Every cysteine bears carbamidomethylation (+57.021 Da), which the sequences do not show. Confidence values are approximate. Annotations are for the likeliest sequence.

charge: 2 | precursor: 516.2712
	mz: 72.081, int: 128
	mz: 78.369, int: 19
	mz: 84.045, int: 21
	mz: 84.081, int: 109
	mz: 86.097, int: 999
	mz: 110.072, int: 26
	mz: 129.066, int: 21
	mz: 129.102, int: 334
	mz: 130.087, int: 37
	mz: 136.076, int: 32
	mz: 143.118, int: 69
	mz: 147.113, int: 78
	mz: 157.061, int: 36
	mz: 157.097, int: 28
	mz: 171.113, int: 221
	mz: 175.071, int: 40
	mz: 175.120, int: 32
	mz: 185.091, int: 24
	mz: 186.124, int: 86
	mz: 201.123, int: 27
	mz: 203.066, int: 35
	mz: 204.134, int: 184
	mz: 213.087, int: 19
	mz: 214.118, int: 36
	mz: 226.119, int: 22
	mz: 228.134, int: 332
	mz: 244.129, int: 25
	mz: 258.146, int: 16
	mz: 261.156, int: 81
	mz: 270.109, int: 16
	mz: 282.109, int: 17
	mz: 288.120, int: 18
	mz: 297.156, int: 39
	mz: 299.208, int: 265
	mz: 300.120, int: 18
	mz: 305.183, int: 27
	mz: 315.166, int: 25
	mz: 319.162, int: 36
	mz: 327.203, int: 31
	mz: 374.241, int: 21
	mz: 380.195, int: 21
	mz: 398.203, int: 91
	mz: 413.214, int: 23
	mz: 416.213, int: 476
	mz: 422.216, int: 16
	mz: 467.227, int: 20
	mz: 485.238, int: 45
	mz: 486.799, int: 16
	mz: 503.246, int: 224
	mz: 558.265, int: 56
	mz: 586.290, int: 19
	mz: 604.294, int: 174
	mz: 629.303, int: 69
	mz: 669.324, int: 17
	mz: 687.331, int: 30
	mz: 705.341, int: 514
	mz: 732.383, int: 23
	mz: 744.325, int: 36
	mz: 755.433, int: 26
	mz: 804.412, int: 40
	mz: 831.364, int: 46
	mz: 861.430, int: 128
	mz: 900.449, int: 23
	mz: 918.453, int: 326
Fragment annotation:
ion	m/z
imm. V	72.081
imm. K-NH3	84.081
imm. L/I	86.097
y1-H2O	129.102
y1-NH3	130.087
a2	143.118
y1	147.113
int GV	157.097
b2	171.113
int SP	185.091
y2-H2O	186.124
int VT	201.123
y2	204.134
int PD	213.087
int GGV	214.118
b3	228.134
int GVT	258.146
int PDG	270.109
int SPD-H2O	282.109
a4	299.208
int SPD	300.120
int GGVT	315.166
y3	319.162
b4	327.203
y4-H2O	398.203
y4	416.213
y9-H2O(2+)	422.216
y5-H2O	485.238
y5	503.246
y6	604.294
y7-H2O	687.331
y7	705.341
y8	804.412
y9	861.430
y10-H2O	900.449
y10	918.453
Best candidate: IGGVTTSPDGK
Est. probability: 99%
Matched intensity: 86%
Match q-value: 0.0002
Protein's organism: Segatella baroniae

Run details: The sample originates from Segatella baroniae B14. Sample conditions: strain: B14; material: cells; medium: M2-B. Proteins were proteolysed with trypsin. Acquisition details: instrument Q Exactive HF, fragmentation HCD.